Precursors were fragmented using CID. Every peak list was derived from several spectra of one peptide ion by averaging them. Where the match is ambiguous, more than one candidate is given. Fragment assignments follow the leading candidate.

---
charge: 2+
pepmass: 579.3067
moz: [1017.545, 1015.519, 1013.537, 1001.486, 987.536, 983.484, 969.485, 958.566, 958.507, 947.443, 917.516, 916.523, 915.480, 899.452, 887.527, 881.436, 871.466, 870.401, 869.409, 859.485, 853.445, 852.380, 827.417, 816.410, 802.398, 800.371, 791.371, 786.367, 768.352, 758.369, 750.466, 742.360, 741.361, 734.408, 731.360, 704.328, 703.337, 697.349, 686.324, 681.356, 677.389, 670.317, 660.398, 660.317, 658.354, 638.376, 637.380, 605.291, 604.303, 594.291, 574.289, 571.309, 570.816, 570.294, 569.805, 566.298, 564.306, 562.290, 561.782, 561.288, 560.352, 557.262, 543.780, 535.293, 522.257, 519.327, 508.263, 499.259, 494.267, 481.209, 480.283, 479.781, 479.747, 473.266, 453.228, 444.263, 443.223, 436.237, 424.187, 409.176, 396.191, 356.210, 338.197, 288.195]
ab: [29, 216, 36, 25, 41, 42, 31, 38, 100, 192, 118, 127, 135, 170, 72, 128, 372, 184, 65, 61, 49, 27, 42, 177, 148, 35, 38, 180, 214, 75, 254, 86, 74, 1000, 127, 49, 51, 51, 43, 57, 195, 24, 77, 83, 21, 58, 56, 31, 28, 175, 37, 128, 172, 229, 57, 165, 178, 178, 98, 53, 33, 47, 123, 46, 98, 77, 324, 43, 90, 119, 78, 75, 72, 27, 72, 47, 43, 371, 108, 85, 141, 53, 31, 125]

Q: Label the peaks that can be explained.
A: y2 +IR 288.20, y4 +FE 564.31, y5 +L 677.39, y6 +G 734.41, y7 +H 871.47, y7^2+ 436.24, y8 +S 958.51, y8^2+ 479.75, y9 +G 1015.52, y9^2+ 508.26, y10^2+ +A 543.78, b5 424.19, b6 +G 481.21, b7 +L 594.29, b8 +F 741.36, b9 +E 870.40, b10 +I 983.48, y9-18^2+ 499.26, b9-18 852.38, a5 396.19, a7 566.30, precursor-18^2+ 570.29

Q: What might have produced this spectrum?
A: AAGSHGLFEIR - 99%

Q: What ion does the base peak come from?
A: You are looking at y6 at m/z 734.408, which corresponds to the last 6 residues (GLFEIR), charge 1+.